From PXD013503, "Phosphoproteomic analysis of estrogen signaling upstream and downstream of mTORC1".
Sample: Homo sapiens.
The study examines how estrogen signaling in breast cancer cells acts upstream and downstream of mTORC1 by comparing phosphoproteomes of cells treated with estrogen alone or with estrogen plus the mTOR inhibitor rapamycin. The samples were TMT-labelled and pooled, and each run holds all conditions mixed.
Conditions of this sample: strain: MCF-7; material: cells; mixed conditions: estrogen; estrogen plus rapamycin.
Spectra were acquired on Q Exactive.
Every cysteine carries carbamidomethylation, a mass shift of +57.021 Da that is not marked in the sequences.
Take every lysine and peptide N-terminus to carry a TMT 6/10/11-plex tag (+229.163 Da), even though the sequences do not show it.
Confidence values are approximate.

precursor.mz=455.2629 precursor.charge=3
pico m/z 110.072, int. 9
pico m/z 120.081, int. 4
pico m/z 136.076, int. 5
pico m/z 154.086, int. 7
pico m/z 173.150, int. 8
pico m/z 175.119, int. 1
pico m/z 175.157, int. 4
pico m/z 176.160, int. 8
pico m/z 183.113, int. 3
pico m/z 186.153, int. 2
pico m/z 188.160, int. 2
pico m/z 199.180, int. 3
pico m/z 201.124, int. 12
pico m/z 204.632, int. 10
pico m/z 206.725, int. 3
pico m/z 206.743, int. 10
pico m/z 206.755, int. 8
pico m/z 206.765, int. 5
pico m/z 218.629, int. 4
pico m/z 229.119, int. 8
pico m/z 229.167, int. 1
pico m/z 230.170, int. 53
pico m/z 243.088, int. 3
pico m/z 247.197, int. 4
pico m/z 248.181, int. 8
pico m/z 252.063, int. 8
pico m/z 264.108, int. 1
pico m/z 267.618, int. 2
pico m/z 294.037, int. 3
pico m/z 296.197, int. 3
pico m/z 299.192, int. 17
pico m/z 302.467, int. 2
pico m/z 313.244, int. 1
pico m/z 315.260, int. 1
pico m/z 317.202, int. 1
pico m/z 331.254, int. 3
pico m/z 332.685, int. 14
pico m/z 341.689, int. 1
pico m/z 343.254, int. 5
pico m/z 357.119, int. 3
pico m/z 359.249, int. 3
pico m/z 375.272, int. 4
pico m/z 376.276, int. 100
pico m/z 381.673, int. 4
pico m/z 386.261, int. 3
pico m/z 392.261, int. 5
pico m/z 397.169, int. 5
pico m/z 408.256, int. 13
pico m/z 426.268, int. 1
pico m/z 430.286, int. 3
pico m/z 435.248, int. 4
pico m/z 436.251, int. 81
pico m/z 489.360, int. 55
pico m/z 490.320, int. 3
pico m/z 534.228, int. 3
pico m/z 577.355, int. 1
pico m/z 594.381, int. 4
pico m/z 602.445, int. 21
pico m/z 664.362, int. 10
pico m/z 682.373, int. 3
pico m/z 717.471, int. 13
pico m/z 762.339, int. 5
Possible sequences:
  S(ph)HLDLLK (prob. 90%)
  S(ph)HLDLIK (prob. 10%)
The sequence fits with Ile and with Leu.
Formula: C53[13C]8H105N12[15N]2O18P; Calculated monoisotopic mass: 1362.7678 Da; Share of listed intensity explained: 67%; Order taken from the database: none
Peaks accounted for (best match):
ion	m/z
Imm-H	110.072
int LD-CO	201.124
b2-H3PO4(2+)	218.629
int LD	229.119
intact tag	230.170
b2(2+)	267.618
b4-H3PO4(2+)	332.685
y1	376.276
b4(2+)	381.673
b1	397.169
b2-H3PO4	436.251
y2	489.360
b2	534.228
y3	602.445
b4-H3PO4	664.362
y4	717.471
b4	762.339